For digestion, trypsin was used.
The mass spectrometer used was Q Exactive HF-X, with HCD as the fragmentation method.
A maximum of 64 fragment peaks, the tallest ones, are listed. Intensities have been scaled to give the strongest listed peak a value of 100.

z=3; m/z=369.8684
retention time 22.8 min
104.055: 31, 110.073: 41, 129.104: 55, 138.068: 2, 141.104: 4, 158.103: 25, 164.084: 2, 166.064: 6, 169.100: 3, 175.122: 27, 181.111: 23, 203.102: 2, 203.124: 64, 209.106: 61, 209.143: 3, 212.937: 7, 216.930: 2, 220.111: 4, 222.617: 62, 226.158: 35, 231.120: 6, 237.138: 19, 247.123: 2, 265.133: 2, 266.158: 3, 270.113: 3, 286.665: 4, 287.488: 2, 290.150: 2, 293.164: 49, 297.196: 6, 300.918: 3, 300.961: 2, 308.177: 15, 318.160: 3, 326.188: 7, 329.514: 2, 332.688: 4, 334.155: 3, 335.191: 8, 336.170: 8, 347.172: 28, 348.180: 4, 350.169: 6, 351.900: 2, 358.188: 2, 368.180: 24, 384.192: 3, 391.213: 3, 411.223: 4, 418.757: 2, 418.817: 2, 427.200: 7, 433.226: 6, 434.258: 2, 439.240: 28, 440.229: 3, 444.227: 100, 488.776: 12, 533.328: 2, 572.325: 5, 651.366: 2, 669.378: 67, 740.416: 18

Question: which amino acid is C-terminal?
R, arginine.

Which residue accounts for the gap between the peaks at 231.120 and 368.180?
The separation is 137.060, consistent with histidine (H) at residue mass 137.059.

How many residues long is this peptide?
The peptide is 10 residues long.

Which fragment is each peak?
[(175.12, "y1 +R"), (290.15, "y2 +D"), (347.17, "y3 +G"), (444.23, "y4 +P"), (222.62, "y4(2+)"), (572.33, "y5 +K"), (286.67, "y5(2+)"), (669.38, "y6 +P"), (335.19, "y6(2+)"), (740.42, "y7 +A"), (439.24, "y8(2+) +H"), (293.16, "y8(3+)"), (488.78, "y9(2+) +V"), (231.12, "b2 +MV"), (368.18, "b3 +H"), (220.11, "b4(2+) +A"), (332.69, "b6(2+) +PK"), (427.20, "y4-17"), (651.37, "y6-18"), (326.19, "y6-18(2+)"), (350.17, "b3-18"), (203.12, "a2"), (141.10, "int. AP-28"), (169.10, "int. AP"), (181.11, "int. HA-28"), (209.11, "int. HA"), (209.14, "int. VH-28"), (226.16, "int. PK"), (237.14, "int. VH"), (270.11, "int. PGD"), (297.20, "int. APK"), (308.18, "int. VHA"), (434.26, "int. HAPK"), (104.06, "imm(M)"), (110.07, "imm(H)")]

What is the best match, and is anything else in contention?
{"MVHAPKPGDR": "99%"}